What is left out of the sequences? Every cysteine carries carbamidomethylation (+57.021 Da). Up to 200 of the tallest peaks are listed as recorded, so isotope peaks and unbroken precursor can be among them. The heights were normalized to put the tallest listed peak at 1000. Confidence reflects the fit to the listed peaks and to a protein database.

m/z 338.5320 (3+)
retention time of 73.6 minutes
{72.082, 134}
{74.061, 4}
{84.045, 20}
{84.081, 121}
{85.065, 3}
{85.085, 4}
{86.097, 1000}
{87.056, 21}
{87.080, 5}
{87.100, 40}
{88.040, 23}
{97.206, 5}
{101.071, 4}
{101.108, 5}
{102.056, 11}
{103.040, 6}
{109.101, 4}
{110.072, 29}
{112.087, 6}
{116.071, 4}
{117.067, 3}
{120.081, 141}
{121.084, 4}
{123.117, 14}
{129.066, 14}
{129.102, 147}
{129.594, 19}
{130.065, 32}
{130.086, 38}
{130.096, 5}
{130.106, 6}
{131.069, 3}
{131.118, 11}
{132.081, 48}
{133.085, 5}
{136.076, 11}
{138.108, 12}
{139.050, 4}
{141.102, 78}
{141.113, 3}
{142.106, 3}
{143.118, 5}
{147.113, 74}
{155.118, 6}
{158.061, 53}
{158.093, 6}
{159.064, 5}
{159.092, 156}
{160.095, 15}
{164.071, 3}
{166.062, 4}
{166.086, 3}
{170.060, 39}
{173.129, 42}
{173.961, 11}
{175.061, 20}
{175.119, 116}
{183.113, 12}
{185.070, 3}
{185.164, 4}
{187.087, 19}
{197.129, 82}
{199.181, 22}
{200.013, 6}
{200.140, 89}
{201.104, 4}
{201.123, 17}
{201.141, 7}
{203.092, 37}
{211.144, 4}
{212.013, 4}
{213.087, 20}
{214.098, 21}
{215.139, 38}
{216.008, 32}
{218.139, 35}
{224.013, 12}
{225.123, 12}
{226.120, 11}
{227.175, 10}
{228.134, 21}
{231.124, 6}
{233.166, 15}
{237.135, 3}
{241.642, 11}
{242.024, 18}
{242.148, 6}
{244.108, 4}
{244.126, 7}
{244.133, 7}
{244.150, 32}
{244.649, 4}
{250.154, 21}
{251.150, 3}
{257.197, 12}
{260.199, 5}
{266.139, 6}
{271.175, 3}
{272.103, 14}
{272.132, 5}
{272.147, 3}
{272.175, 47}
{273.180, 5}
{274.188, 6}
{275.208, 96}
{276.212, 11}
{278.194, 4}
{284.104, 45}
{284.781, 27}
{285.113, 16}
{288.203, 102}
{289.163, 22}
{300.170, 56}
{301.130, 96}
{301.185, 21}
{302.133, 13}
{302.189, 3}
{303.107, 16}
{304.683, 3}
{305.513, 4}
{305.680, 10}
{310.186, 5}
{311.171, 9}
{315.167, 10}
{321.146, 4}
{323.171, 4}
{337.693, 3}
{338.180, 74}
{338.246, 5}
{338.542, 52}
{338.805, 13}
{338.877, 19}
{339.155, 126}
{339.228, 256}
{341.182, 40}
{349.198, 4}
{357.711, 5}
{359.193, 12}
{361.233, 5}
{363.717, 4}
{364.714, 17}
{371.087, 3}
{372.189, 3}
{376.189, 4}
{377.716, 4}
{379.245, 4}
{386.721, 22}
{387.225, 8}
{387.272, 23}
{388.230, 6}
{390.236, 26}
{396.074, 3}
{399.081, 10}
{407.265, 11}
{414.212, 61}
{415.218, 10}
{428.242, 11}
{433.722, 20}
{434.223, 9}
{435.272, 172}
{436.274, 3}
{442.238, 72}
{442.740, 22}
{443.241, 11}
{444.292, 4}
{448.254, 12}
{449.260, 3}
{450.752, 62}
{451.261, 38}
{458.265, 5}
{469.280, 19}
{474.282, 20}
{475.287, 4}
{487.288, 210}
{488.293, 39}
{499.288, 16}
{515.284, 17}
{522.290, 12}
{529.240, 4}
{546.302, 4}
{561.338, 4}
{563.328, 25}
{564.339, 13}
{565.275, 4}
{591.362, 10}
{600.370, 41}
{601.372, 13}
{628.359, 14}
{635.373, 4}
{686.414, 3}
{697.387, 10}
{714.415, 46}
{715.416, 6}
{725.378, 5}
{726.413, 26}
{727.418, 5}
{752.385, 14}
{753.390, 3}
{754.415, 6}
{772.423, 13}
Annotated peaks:
ion	m/z
y1	147.113
y1++	74.061
y2	275.208
y2++	138.108
y3	390.236
y4	487.288
y4++	244.150
y5	600.370
y6	714.415
y6++	357.711
y7++	450.752
b2	300.170
b3	414.212
y1-H2O	129.102
y1-NH3	130.086
y2-H2O	257.197
y2-NH3++	129.594
y4-H2O	469.280
y6-NH3	697.387
y6-NH3++	349.198
y7-NH3++	442.238
a2	272.175
internal NI-CO	200.140
internal IP	211.144
internal PD	213.087
internal NI	228.134
internal WN	301.130
internal PDK	341.182
immonium K-NH3	84.081
immonium L/I	86.097
immonium N	87.056
immonium D	88.040
immonium K	101.108
immonium W	159.092
immonium K-NH3 M+1	85.085
immonium L/I M+1	87.100
y2-NH3++ M+1	130.096
immonium W M+1	160.095
internal NI-CO M+1	201.141
y4++ M+1	244.649
a2 M+1	273.180
y2 M+1	276.212
internal WN M+1	302.133
b3 M+1	415.218
y7-NH3++ M+1	442.740
y7-NH3++ M+2	443.241
y4 M+1	488.293
y5 M+1	601.372
y6 M+1	715.416
Candidate: LWNIPDKK (0.99)
Modifications: none; Formula: C48H76N12O12; Error: +3.5 ppm; Bonds covered: 7 of 7; Taxon: Homo sapiens; Measured neutral mass: 1012.574 Da

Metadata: organism=Homo sapiens. Recorded for this sample: material: glioblastoma cell line cells. Fragment ions were generated by HCD.